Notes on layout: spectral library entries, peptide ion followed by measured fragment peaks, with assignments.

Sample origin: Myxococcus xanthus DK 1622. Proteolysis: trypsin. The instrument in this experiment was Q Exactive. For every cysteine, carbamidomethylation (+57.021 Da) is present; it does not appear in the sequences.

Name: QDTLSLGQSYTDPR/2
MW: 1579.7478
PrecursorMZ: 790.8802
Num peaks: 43
120.081 2
129.102 2
136.076 2 immonium Y
173.128 1 LS-CO internal
175.119 9 y1
181.061 1
183.113 2 LS-H2O internal
187.144 1
198.088 1
201.124 1 LS internal
216.097 2 a2
217.082 1 DT internal
226.082 2 b2-H2O
227.066 2 b2-NH3
228.122 4
244.093 8 b2
254.163 1 y2-H2O
255.146 2 y2-NH3
262.119 1
272.172 100 y2
300.182 1
317.172 1
327.130 7 b3-H2O
328.113 2 b3-NH3
345.141 6 b3
395.191 1
412.222 2
413.202 4
423.186 1
440.216 2 b4-H2O
509.237 2
510.221 4
527.244 1 b5-H2O
528.230 2 b5-NH3
640.321 2
738.346 2 y6
923.422 17 y8
1036.509 5 y9
1123.535 9 y10
1124.553 2
1236.622 1 y11
1263.645 4
1291.587 4 b12-H2O
Reliability: almost certain, 99%

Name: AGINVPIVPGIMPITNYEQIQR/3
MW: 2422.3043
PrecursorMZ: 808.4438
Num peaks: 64
169.097 10
173.129 9
175.119 20 y1
183.114 7
183.149 48 PI-CO internal
186.124 8 NV-CO internal
197.128 9 VP internal
201.123 14
211.144 53 PI internal
213.160 8 IV internal
214.119 8 NV internal
228.135 10 IN internal
240.171 13
242.150 10 b3
268.166 40 PGI internal
283.140 14
285.157 11 GIN internal
303.178 9 y2
310.213 22 VPI internal
311.171 7 NVP internal
314.208 8
325.152 7
342.178 21
356.194 18 b4
371.210 13
384.224 7 GINV internal
399.206 17 PGIM internal
410.241 23
427.267 19 a5
438.231 12 b5-NH3
455.262 41 b5
464.286 8 PIVPG internal
544.323 14 y4
549.377 7
577.374 10 PIVPGI internal
609.345 7 PGIMPI internal
631.329 21 y10 2+
665.398 8 b7
673.368 20 y5
675.367 15
680.416 7
708.411 12
764.468 28 b8
767.454 12
824.414 8
830.427 14 y14 2+
836.425 22 y6
838.498 12
909.521 11
918.546 11 b10
937.500 10
950.472 22 y7
1031.629 12 b11
1051.518 48 y8
1124.704 16
1143.620 12
1164.602 14 y9
1244.628 9 y10-NH3
1261.655 100 y10
1334.840 8
1349.739 11
1392.702 14 y11
1393.687 10
1659.858 20 y14
Reliability: almost certain, 99%

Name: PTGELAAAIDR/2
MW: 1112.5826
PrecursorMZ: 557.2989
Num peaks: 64
84.045 13 immonium E-H2O
84.081 17
86.097 100 immonium L/I
101.071 13
102.055 9 immonium E
110.072 29
112.087 5 immonium R-NH3
115.087 6
120.081 22
129.102 25
130.086 4
136.076 15
141.103 12
143.118 6
147.113 10
158.092 8 y1-NH3
159.077 3 TG internal
159.092 8
169.097 29
171.113 34 a2
171.149 10
173.092 3
175.119 60 y1
183.113 5
183.149 3
185.129 7 LA internal
185.165 53
187.144 6
195.087 6
199.108 18 b2
201.124 8 ID-CO internal
213.086 5
213.159 18
229.118 5 ID internal
238.118 6 b3-H2O
274.187 17
288.120 5 TGE internal
304.160 3
316.167 4
350.683 5
357.177 3 a4
385.172 9 b4
399.212 12
403.233 9 y3
474.263 8 y4
487.298 5
501.728 5
529.270 7
531.288 5
540.278 3
545.303 15 y5
616.341 24 y6
644.372 10
700.365 12
729.424 18 y7
773.419 10
797.413 19
884.439 6
902.457 42
915.491 29 y9
944.484 5
1001.522 5
1016.539 27 y10
1017.527 6
Reliability: highly likely, 90%

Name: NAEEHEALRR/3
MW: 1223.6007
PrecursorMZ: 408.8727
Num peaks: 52
86.097 90 immonium L/I
87.056 36 a1
88.040 50
99.056 9
101.072 11
102.055 29 immonium E
110.072 100 immonium H
112.087 25 immonium R-NH3
113.071 14
115.087 8
129.102 51
130.087 13
131.082 26
136.076 23
141.066 33
143.118 36
147.112 12
158.092 52 a2
159.076 31
166.061 9
169.061 7 b2-NH3
175.119 85 y1
183.077 8
186.088 14 b2
187.072 11
195.090 7
200.103 8
201.124 11
228.244 9
258.175 14 y4 2+
281.078 10
312.179 8
343.210 8
372.676 8
372.739 11
376.197 9
391.223 44 y6 2+
417.222 12
419.755 8
446.741 23 y7-H2O 2+
455.746 40 y7 2+
460.252 10
511.262 23 y8-H2O 2+
519.722 11
520.274 52
525.265 14
551.274 9
555.786 36 y9 2+
560.780 44
568.285 9
568.786 23
637.423 8
Reliability: almost certain, 99%